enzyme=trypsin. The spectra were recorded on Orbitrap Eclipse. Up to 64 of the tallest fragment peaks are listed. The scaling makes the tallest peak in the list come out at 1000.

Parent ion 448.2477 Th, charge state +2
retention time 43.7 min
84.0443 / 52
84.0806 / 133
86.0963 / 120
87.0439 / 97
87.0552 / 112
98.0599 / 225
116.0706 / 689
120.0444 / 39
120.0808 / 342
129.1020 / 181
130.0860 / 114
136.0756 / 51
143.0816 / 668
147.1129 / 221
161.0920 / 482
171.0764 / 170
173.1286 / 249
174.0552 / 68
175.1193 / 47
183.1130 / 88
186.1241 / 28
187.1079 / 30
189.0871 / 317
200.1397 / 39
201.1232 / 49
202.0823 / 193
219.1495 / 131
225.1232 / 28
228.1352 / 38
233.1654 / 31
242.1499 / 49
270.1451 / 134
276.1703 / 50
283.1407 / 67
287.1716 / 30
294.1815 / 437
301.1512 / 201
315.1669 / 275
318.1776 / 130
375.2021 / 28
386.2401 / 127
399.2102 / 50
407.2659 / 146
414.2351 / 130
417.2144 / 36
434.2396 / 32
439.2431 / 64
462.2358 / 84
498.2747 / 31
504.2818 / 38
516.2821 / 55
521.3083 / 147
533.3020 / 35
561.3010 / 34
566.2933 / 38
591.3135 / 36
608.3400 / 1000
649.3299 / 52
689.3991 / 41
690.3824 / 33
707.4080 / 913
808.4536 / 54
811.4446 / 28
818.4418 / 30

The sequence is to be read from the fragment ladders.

Precursor: m/z 448.2477; charge: 2+; neutral mass: 894.481 Da.

Beginning at water plus a proton (19.018), read the y ions from the C-terminus:
y1 147.1129: +128.0951 = K
y2 294.1815: +147.0686 = F
y3 407.2659: +113.0844 = L/I
y4 521.3083: +114.0424 = N
y5 608.3400: +87.0317 = S
y6 707.4080: +99.0680 = V
y7 808.4536: +101.0456 = T
Gap from the last y ion to MH+: 87.03 = S

Matched peptide: STVSNLFK. Calculated mass: 894.481 Da. Note that the steps do not separate L from I.

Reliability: 99%
Ion assignments:
- 608.3400: y5
- 707.4080: y6
- 161.0920: a2
- 294.1815: y2
- 120.0808: immonium F
- 189.0871: b2
- 315.1669: internal SNL
- 173.1286: internal TV-CO
- 147.1129: y1
- 301.1512: internal VSN
- 202.0823: internal SN
- 129.1020: y1-H2O
- 171.0764: b2-H2O
- 521.3083: y4
- 407.2659: y3
- 270.1451: b3-H2O
- 84.0806: immonium K-NH3
- 414.2351: internal VSNL
- 86.0963: immonium L/I
- 130.0860: y1-NH3
- 87.0552: immonium N
- 183.1130: internal TV-H2O
- 462.2358: internal SNLF
- 283.1407: internal VSN-H2O
- 439.2431: precursor-H2O 2+
- 808.4536: y7
- 276.1703: y2-H2O
- 201.1232: internal TV
- 689.3991: y6-H2O
- 200.1397: internal NL-CO
- 504.2818: y4-NH3
- 228.1352: internal NL
- 591.3135: y5-NH3
- 690.3824: y6-NH3
- 187.1079: internal VS
- 375.2021: internal NLF